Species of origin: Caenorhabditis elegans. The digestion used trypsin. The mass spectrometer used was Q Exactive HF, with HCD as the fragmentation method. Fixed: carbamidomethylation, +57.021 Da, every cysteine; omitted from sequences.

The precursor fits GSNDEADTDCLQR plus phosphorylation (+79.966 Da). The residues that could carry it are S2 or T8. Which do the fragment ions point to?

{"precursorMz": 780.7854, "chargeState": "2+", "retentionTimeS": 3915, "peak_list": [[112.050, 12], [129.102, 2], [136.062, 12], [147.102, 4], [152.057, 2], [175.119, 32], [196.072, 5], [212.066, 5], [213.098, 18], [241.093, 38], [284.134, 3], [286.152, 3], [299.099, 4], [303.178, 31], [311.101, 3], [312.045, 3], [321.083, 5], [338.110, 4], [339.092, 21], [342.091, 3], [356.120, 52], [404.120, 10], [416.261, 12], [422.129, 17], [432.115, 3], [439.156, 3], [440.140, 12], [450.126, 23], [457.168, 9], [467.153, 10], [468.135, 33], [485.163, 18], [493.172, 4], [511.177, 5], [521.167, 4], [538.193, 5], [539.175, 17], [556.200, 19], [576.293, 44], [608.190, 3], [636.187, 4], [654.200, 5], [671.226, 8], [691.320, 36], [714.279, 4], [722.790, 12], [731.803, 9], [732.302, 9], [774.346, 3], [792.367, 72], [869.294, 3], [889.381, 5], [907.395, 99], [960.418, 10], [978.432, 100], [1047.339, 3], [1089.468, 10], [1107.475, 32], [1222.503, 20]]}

The modification sits at S2, so the peptide is GS[Phospho]NDEADTDCLQR. y6 at 792.367, y7 at 907.395 and y8 at 978.432 can be matched with the modification on S2, but not with it on T8.

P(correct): 0.99
Explained peaks: 175.12 [y1 +R], 303.18 [y2 +Q], 416.26 [y3 +L], 576.29 [y4 +C], 691.32 [y5 +D], 792.37 [y6 +T], 907.40 [y7 +D], 978.43 [y8 +A], 1107.48 [y9 +E], 1222.50 [y10 +D], 286.15 [y2-NH3], 889.38 [y7-H2O], 960.42 [y8-H2O], 1089.47 [y9-H2O], 241.09 [b3-H3PO4], 356.12 [b4-H3PO4], 485.16 [b5-H3PO4], 556.20 [b6-H3PO4], 671.23 [b7-H3PO4], 1047.34 [b10-H3PO4], 731.80 [precursor-H3PO4^2+], 732.30 [precursor-H3PO4^2+ 13C]